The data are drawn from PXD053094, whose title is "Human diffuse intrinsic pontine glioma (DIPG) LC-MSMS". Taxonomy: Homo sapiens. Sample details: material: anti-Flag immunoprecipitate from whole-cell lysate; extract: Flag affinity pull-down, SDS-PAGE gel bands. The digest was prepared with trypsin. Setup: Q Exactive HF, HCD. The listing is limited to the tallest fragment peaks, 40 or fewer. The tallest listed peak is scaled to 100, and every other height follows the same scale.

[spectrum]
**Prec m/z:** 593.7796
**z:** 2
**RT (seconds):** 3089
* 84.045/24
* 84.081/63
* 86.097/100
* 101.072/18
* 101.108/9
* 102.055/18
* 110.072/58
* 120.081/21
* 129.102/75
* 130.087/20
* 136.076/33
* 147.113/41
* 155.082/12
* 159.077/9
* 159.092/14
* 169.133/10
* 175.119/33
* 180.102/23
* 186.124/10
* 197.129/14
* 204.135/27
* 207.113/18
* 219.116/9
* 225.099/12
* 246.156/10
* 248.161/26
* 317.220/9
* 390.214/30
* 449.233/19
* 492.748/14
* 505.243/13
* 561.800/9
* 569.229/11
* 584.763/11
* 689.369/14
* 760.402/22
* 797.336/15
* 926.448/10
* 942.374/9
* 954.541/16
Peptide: SN(deam)SHAAIDWGK
Conf.: 98%
Modifications: deamidation on N2
Formula: C51H75N15O18
Calculated mass: 1185.5415 Da
Precursor mass error: +2.7 ppm
Share of listed intensity explained: 64%
Backbone bonds with an ion: 9 of 10
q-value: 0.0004
Stretches of unproven order: S1-N2
Ion assignments: 147.113 [y1] | 204.135 [y2] | 390.214 [y3] | 505.243 [y4] | 689.369 [y6] | 760.402 [y7] | 449.233 [y8++] | 492.748 [y9++] | 569.229 [b6] | 797.336 [b8] | 129.102 [y1-H2O] | 130.087 [y1-NH3] | 186.124 [y2-H2O] | 584.763 [parent-H2O++] | 225.099 [internal-SH] | 84.081 [immonium K-NH3] | 86.097 [immonium L/I] | 101.108 [immonium K] | 110.072 [immonium H] | 159.092 [immonium W]